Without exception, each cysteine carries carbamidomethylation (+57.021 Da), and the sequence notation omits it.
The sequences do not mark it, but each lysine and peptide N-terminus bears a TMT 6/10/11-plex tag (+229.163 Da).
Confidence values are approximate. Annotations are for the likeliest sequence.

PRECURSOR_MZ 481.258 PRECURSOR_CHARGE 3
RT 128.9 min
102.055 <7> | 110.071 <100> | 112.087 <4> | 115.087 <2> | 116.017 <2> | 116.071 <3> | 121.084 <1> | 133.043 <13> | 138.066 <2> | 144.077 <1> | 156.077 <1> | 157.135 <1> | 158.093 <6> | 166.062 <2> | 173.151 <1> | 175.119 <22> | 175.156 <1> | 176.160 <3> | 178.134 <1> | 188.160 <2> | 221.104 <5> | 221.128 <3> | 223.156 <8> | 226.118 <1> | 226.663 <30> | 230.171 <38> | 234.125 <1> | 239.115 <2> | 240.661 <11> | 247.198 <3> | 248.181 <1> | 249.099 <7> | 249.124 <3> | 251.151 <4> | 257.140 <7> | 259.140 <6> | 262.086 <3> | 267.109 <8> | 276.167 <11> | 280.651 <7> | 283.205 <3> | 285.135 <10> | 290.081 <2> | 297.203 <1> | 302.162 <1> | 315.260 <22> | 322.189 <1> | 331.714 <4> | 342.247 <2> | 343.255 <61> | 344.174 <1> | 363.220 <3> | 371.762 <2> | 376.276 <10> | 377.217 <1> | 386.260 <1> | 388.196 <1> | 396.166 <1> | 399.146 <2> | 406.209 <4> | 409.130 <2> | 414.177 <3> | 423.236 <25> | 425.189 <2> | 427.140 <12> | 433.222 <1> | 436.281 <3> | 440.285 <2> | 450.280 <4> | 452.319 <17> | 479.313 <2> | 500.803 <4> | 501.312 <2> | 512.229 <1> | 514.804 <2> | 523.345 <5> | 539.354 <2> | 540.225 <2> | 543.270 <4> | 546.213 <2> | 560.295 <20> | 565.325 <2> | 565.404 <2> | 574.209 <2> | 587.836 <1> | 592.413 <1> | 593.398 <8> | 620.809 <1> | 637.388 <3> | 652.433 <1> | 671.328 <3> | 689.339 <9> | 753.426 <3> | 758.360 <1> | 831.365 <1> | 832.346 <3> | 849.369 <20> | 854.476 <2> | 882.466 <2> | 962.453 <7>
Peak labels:
ion	m/z
y1	175.119
y2	276.167
y3	423.236
y4	560.295
y4^2+	280.651
y5	689.339
y6	849.369
y6^2+	425.189
y7	962.453
b1	343.255
b2^2+	240.661
b3	593.398
b3^2+	297.203
b4	753.426
b4^2+	377.217
b5	882.466
y1-NH3	158.093
y2-NH3	259.140
y3-NH3	406.209
y4-NH3	543.270
y5-H2O	671.328
y6-H2O	831.365
y6-NH3	832.346
a1	315.260
a2	452.319
a3	565.404
a5	854.476
int. FT-CO	221.128
int. HI-CO	223.156
int. EH-CO	239.115
int. EH-H2O	249.099
int. FT	249.124
int. HI	251.151
int. HF-CO	257.140
int. CE-CO	262.086
int. EH	267.109
int. HF	285.135
int. CE	290.081
int. EHF-H2O	396.166
int. CEH-H2O	409.130
int. EHF	414.177
int. CEH	427.140
int. HICE	540.225
int. CEHF	574.209
immonium E	102.055
immonium H	110.071
immonium R-NH3	112.087
immonium C(cam)	133.043
tag ion	230.171
Candidate peptides:
1. LHICEHFTR (99%)
Molecular formula: C61[13C]4H101N18[15N]O16S; Monoisotopic mass: 1440.7499 Da; Share of listed intensity explained: 79%; Bonds covered: 8 of 8; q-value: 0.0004; Species: Mus musculus; Precursor neutral mass: 1440.752 Da; Residues the ladder does not order: none

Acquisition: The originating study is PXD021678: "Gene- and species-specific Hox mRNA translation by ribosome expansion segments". Sample origin: Mus musculus. Experimental condition: strain: C3H/10T1/2; material: cell lysate; extract: 4xS1m aptamer RNA pulldown, RNase A eluate. Digested with trypsin. Instrument and fragmentation method: LTQ Orbitrap Elite, HCD.